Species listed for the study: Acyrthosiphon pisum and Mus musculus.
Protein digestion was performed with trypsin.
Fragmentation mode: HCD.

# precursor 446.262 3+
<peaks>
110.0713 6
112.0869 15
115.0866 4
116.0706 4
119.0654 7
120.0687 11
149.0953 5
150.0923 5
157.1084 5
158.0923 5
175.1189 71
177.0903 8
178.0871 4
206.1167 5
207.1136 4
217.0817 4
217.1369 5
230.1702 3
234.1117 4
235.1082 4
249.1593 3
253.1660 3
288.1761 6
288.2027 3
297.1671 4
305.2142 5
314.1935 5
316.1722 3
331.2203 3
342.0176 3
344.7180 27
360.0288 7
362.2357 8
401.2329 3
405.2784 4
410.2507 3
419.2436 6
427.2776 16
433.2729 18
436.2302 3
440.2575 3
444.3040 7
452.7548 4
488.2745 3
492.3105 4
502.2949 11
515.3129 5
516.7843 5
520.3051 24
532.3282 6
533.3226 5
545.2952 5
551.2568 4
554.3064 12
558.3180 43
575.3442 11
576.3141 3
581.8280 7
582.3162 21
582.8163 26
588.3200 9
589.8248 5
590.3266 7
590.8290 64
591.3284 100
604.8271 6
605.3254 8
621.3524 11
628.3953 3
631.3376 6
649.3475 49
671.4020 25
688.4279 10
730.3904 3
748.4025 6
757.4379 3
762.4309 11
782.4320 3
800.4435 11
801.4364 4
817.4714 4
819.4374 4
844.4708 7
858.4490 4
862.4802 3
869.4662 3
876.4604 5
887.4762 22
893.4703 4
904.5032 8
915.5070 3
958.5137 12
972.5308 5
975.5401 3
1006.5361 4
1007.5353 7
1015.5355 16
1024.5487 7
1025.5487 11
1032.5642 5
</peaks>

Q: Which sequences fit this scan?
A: [TMTpro]-GASEIMLRR
Chance of being right: 99%

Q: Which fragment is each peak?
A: {"imm. R-NH3": 112.09, "y1-H2O": 157.11, "y1-NH3": 158.09, "y1": 175.12, "int(SE)": 217.08, "y4^2": 288.18, "tag ion": 305.21, "y2-NH3": 314.19, "y2": 331.22, "y5^2": 344.72, "b1": 362.24, "int(MLR)": 401.23, "a2": 405.28, "y3-NH3": 427.28, "b2": 433.27, "prec-H2O^3": 440.26, "y3": 444.30, "y7^2": 452.75, "y8^2": 488.27, "a3": 492.31, "b3-H2O": 502.29, "b3": 520.31, "y4-NH3": 558.32, "y4": 575.34, "b8^2": 581.83, "a4": 621.35, "b4-H2O": 631.34, "b4": 649.35, "y5-NH3": 671.40, "y5": 688.43, "b5": 762.43, "y6-NH3": 800.44, "y6": 817.47, "y7-NH3": 887.48, "b6": 893.47, "y7": 904.50, "y8-NH3": 958.51, "y8": 975.54}

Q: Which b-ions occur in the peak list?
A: b1, b2, b3, b4, b5, b6 and b8.

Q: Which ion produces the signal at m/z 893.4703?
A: The ion at m/z 893.4703 is b6, corresponding to the first 6 residues (GASEIM), charge 1+.

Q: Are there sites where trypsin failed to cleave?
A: The count is 1, after R8.

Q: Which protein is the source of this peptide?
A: Plasma membrane calcium-transporting ATPase 4 (Atp2b4, Q6Q477, Mus musculus), residues 593 to 601.